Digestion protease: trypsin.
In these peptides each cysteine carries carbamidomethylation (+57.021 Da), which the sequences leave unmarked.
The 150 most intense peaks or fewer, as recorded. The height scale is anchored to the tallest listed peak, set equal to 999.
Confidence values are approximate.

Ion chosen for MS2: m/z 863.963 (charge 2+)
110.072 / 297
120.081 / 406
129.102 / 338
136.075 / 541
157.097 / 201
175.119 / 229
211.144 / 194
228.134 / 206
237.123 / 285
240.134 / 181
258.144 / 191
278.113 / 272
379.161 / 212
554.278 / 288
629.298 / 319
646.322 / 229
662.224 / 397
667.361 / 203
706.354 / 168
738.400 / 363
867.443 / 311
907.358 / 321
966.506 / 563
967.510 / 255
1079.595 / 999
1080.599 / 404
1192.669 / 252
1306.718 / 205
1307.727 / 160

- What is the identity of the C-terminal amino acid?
  Arginine [R].

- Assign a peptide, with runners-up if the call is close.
  * GVTYNIIVEALHNQR (99%)

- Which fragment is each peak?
  m/z 110.072: immonium H
m/z 129.102: a2
m/z 136.075: immonium Y
m/z 157.097: b2
m/z 175.119: y1
m/z 228.134: internal-NI
m/z 240.134: b3-H2O
m/z 258.144: b3
m/z 278.113: internal-YN
m/z 379.161: internal-TYN
m/z 554.278: y4
m/z 667.361: y5
m/z 738.400: y6
m/z 867.443: y7
m/z 966.506: y8
m/z 967.510: y8+i
m/z 1079.595: y9
m/z 1080.599: y9+i
m/z 1192.669: y10
m/z 1306.718: y11
m/z 1307.727: y11+i